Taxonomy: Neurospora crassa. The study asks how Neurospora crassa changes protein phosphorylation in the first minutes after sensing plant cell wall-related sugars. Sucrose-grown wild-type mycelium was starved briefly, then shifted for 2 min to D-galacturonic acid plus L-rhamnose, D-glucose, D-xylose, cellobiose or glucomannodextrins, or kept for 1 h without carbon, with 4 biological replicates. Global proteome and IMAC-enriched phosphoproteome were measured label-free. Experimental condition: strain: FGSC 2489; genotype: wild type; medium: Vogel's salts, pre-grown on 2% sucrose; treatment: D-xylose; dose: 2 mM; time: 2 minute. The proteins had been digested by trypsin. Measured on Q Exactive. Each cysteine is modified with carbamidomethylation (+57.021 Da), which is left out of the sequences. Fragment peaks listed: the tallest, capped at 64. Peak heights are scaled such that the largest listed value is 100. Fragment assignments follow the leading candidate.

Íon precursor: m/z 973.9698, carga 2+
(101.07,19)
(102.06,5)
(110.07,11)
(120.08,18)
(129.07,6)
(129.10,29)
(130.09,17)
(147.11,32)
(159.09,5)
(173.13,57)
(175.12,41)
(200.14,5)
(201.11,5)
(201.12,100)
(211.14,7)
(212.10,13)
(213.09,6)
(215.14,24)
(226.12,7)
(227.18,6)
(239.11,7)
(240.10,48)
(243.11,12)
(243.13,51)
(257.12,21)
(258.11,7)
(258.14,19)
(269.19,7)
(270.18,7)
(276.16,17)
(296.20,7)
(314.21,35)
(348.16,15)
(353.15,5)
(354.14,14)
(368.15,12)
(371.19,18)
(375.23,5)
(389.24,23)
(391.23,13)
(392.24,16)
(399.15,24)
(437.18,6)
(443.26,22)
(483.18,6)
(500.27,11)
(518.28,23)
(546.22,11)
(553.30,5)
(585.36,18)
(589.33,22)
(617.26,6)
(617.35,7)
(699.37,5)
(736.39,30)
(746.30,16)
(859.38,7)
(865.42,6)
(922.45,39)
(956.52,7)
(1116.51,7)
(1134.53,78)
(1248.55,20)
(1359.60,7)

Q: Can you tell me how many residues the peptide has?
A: A total of 17 residues.

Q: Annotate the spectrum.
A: y1 (147.11) | y2 (276.16) | y3 (389.24) | y4 (518.28) | y5 (589.33) | y6 (736.39) | y7 (865.42) | y8 (922.45) | y10 (1134.53) | y11 (1248.55) | b2 (201.12) | b3 (314.21) | b4 (443.26) | b6 (699.37) | y1-H2O (129.10) | y1-NH3 (130.09) | y2-H2O (258.14) | y4-H2O (500.27) | y10-H2O (1116.51) | y12-NH3 (1359.60) | b3-H2O (296.20) | b5-H2O (553.30) | a2 (173.13) | int. NP (212.10) | int. PD (213.09) | int. LE-CO (215.14) | int. LL (227.18) | int. EQ-H2O (240.10) | int. QN (243.11) | int. LE (243.13) | int. QQ (257.12) | int. EQ (258.11) | int. EFA (348.16) | int. LEQ (371.19) | int. PDGE (399.15) | int. PDGEF (546.22) | int. PDGEFA (617.26) | imm Q (101.07) | imm E (102.06) | imm F (120.08)

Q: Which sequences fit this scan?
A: SLLEQQNPDGEFAELEK, 99%

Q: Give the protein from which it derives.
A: cysteine--tRNA ligase (NCU05642, Q7S618), residues 661 to 677.